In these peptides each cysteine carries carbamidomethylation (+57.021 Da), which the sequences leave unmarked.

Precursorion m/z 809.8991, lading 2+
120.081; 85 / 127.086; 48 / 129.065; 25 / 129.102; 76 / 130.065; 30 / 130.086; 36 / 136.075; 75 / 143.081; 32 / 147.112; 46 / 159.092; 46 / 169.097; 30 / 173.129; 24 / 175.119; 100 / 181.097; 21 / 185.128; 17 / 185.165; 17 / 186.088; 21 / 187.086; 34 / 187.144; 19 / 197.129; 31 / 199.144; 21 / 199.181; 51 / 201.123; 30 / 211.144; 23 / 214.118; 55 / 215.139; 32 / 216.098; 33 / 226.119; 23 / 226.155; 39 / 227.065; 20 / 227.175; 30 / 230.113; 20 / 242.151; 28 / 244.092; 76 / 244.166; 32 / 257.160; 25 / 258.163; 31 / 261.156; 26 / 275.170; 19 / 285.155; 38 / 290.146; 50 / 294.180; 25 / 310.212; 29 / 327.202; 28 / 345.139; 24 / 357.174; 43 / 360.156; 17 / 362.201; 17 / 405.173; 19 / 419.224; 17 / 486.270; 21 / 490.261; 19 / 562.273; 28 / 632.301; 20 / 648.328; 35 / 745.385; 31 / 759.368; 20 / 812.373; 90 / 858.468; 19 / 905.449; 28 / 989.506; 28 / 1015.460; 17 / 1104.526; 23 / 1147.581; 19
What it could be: {"VWTQDMILQVDDR": "98%"}
Modifications: none; Precursor error: +1.0 ppm; Explained intensity: 17%; Cleavages seen: 8 of 12; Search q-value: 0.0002; Source protein: Epidermal growth factor receptor kinase substrate 8 (EPS8, Q12929); Location: 100-112; Organism: Homo sapiens; Stretches of unproven order: V1-Q4, Q9-V10
Annotation:
120.081; 85 "unassigned" / 127.086; 48 "unassigned" / 129.065; 25 "unassigned" / 129.102; 76 "unassigned" / 130.065; 30 "unassigned" / 130.086; 36 "unassigned" / 136.075; 75 "unassigned" / 143.081; 32 "unassigned" / 147.112; 46 "unassigned" / 159.092; 46 "immonium W" / 169.097; 30 "unassigned" / 173.129; 24 "unassigned" / 175.119; 100 "y1" / 181.097; 21 "unassigned" / 185.128; 17 "unassigned" / 185.165; 17 "unassigned" / 186.088; 21 "unassigned" / 187.086; 34 "unassigned" / 187.144; 19 "unassigned" / 197.129; 31 "unassigned" / 199.144; 21 "unassigned" / 199.181; 51 "unassigned" / 201.123; 30 "unassigned" / 211.144; 23 "unassigned" / 214.118; 55 "unassigned" / 215.139; 32 "unassigned" / 216.098; 33 "unassigned" / 226.119; 23 "unassigned" / 226.155; 39 "unassigned" / 227.065; 20 "unassigned" / 227.175; 30 "unassigned" / 230.113; 20 "unassigned" / 242.151; 28 "unassigned" / 244.092; 76 "unassigned" / 244.166; 32 "unassigned" / 257.160; 25 "unassigned" / 258.163; 31 "a2" / 261.156; 26 "unassigned" / 275.170; 19 "unassigned" / 285.155; 38 "unassigned" / 290.146; 50 "y2" / 294.180; 25 "unassigned" / 310.212; 29 "unassigned" / 327.202; 28 "unassigned" / 345.139; 24 "unassigned" / 357.174; 43 "unassigned" / 360.156; 17 "unassigned" / 362.201; 17 "unassigned" / 405.173; 19 "y3" / 419.224; 17 "unassigned" / 486.270; 21 "unassigned" / 490.261; 19 "unassigned" / 562.273; 28 "unassigned" / 632.301; 20 "y5" / 648.328; 35 "unassigned" / 745.385; 31 "y6" / 759.368; 20 "unassigned" / 812.373; 90 "unassigned" / 858.468; 19 "y7" / 905.449; 28 "unassigned" / 989.506; 28 "y8" / 1015.460; 17 "unassigned" / 1104.526; 23 "y9" / 1147.581; 19 "unassigned"

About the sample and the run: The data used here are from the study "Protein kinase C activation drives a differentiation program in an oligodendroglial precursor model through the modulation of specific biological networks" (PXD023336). The sample was sourced from Homo sapiens. Enzymatic digestion was performed using trypsin. The fragmentation method was HCD, and the measurements were made on Q Exactive.